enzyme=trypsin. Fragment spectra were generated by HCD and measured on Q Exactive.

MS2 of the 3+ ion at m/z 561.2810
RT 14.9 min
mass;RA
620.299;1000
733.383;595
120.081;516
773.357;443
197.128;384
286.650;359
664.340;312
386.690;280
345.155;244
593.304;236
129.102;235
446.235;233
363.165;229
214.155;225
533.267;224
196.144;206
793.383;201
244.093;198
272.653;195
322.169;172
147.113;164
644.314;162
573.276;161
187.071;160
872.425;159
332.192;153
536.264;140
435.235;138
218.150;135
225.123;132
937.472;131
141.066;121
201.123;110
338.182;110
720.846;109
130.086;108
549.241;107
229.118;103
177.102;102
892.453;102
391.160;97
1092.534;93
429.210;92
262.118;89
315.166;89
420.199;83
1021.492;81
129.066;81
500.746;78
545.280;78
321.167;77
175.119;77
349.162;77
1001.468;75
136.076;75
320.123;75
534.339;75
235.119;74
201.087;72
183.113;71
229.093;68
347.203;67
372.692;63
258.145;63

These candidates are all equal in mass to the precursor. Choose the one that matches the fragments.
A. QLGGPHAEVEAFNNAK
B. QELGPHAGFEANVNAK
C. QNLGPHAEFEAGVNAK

Option A. Counting the matched b and y ions gives 11 for A, 4 for B and 3 for C.

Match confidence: 0.99
Fragment ions:
Imm-F	120.08
y1-H2O	129.10
y1-NH3	130.09
y1	147.11
int. AE	201.09
y2-NH3	201.12
a2	214.16
y2	218.15
b2-NH3	225.12
int. NN	229.09
int. EV	229.12
int. PH	235.12
int. FN	262.12
b6-H2O²⁺	286.65
y3-NH3	315.17
b7-H2O²⁺	322.17
y3	332.19
b4-H2O	338.18
int. GGPH	349.16
b8-H2O²⁺	386.69
y4-NH3	429.21
b5-H2O	435.24
y4	446.24
b10-H2O²⁺	500.75
b11-H2O²⁺	536.26
b6-NH3	573.28
y5	593.30
b7-NH3	644.31
y6	664.34
y14²⁺	720.85
b8-NH3	773.36
y7	793.38
b9-NH3	872.43
y8	892.45
b10-NH3	1001.47
y9	1021.49
y10	1092.53